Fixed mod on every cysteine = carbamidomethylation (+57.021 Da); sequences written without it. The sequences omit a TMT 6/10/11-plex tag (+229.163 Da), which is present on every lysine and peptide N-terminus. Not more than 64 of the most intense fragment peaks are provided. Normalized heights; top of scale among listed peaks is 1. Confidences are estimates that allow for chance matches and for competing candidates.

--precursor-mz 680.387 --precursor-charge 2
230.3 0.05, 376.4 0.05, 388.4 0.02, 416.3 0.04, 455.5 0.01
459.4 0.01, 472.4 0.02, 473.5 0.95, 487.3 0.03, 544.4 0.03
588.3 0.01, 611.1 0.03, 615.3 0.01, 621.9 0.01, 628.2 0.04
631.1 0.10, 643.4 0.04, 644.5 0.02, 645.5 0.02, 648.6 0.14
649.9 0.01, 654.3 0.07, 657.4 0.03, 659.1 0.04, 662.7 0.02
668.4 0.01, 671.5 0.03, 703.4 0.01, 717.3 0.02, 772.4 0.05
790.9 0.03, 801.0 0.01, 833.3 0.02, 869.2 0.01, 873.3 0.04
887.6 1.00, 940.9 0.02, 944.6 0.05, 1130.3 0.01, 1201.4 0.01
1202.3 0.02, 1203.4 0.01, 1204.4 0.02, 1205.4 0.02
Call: WAGVEDPK
Match confidence: 99%
Chemical formula: C57[13C]8H100N12[15N]2O17
Calculated monoisotopic mass: 1358.7600 Da
Order not shown by the fragments: none
Peaks accounted for:
mz,ion
376.4,y1
416.3,b1
473.5,y2
487.3,b2
544.4,b3
643.4,b4
644.5,b4 iso1
671.5,precursor-H2O++
772.4,b5
887.6,b6
944.6,y7

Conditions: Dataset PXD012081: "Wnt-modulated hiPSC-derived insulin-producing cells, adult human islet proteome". The sample was sourced from Homo sapiens. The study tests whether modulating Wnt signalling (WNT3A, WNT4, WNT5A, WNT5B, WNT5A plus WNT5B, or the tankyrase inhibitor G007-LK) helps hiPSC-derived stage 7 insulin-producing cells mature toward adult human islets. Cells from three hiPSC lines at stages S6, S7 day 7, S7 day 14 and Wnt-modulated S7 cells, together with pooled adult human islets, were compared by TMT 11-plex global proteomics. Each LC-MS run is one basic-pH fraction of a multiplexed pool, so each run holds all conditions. Experimental condition: run type: fraction series; material: hiPSC-derived pancreatic endocrine cells and adult pancreatic islets (mixed in TMT pool); extract: basic pH reversed-phase peptide fraction. Digested with trypsin. Spectra were recorded on Orbitrap Fusion using CID fragmentation. Expect fragment mass errors of up to 0.5 m/z.